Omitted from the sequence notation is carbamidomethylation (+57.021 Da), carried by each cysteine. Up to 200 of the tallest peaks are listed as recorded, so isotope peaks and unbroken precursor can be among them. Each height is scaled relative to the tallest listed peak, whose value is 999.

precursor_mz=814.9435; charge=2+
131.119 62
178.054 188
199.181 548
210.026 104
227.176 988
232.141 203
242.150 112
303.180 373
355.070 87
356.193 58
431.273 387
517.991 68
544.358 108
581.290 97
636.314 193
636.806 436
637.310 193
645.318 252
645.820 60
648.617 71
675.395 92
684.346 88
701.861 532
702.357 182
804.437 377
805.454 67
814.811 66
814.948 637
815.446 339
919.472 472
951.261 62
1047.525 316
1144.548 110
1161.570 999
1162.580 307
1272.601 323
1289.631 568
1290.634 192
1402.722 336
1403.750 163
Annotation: 232.141 (y2), 303.180 (y3), 431.273 (y4), 544.358 (y5), 675.395 (y6), 804.437 (y7), 919.472 (y8), 1047.525 (y9), 1161.570 (y10), 581.290 (y10^2), 1289.631 (y11), 645.318 (y11^2), 1402.722 (y12), 701.861 (y12^2), 227.176 (b2), 1144.548 (y10-NH3), 1272.601 (y11-NH3), 636.314 (y11-H2O^2), 636.806 (y11-NH3^2), 199.181 (a2), 814.948 (p^2), 242.150 (int IQ), 356.193 (int IQN), 637.310 (y11-NH3^2 isotope), 645.820 (y11^2 isotope), 702.357 (y12^2 isotope), 815.446 (p^2 isotope), 1162.580 (y10 isotope), 1290.634 (y11 isotope)
Proposed sequence: LLIQNQDEMIKAGR
Confidence: fair
Could also be: LLIQNQDEMLKAGR (speculative)
The I/L forms fit the peaks equally well.
Precursor neutral mass: 1627.872 Da

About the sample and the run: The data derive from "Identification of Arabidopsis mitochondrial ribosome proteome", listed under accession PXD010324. Species: Arabidopsis thaliana. Mitochondrial immunoprecipitates or sucrose gradient fractions were precipitated with ammonium acetate in methanol and digested with trypsin. They were analysed by nanoLC-ESI-MS/MS on an EASY-nLC 1000 coupled to a Q Exactive Plus with a 160-min gradient. Experimental condition: material: purified mitochondria from flowers; dose: 100 mM KCl. enzyme=trypsin.